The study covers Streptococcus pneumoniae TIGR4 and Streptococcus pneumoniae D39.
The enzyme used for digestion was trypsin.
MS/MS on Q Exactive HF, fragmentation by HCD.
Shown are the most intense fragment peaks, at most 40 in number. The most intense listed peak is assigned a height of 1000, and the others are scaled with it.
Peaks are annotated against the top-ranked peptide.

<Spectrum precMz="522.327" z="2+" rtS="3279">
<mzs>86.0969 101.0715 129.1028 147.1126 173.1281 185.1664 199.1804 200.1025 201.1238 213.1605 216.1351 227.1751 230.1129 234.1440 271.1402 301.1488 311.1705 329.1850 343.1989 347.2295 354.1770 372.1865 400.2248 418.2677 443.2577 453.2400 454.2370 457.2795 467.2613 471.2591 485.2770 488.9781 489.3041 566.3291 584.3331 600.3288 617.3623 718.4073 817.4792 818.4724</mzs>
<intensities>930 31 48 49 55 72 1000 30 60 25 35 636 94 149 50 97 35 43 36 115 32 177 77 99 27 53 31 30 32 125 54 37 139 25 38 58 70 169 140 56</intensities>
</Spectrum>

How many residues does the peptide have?
It has 10 residues.

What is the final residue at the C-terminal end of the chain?
That is lysine (K).

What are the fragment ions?
| m/z | ion |
|---|---|
| 147.1126 | y1 +K |
| 234.1440 | y2 +S |
| 347.2295 | y3 +I |
| 418.2677 | y4 +A |
| 489.3041 | y5 +A |
| 617.3623 | y6 +Q |
| 718.4073 | y7 +T |
| 817.4792 | y8 +V |
| 227.1751 | b2 +LL |
| 129.1028 | y1-H2O |
| 216.1351 | y2-H2O |
| 600.3288 | y6-NH3 |
| 199.1804 | a2 |
| 173.1281 | internal VT-CO |
| 185.1664 | internal LV-CO |
| 200.1025 | internal QA |
| 201.1238 | internal VT |
| 213.1605 | internal LV |
| 230.1129 | internal TQ |
| 271.1402 | internal QAA |
| 301.1488 | internal TQA |
| 311.1705 | internal VTQ-H2O |
| 329.1850 | internal VTQ |
| 343.1989 | internal AAIS |
| 372.1865 | internal TQAA |
| 86.0969 | imm L/I |
| 101.0715 | imm Q |

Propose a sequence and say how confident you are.
LLVTQAAISK
Assignment confidence: near certain, 99%

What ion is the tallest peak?
m/z 199.1804 is labelled a2, which refers to the first 2 residues (LL), charge 1+, minus CO.

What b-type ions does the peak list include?
b2.

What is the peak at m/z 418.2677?
m/z 418.2677 is due to y4, that is, the last 4 residues (AISK), charge 1+.

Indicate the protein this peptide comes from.
Large ribosomal subunit protein uL4 (rplD, Q04MN5, Streptococcus pneumoniae), residues 192 to 201.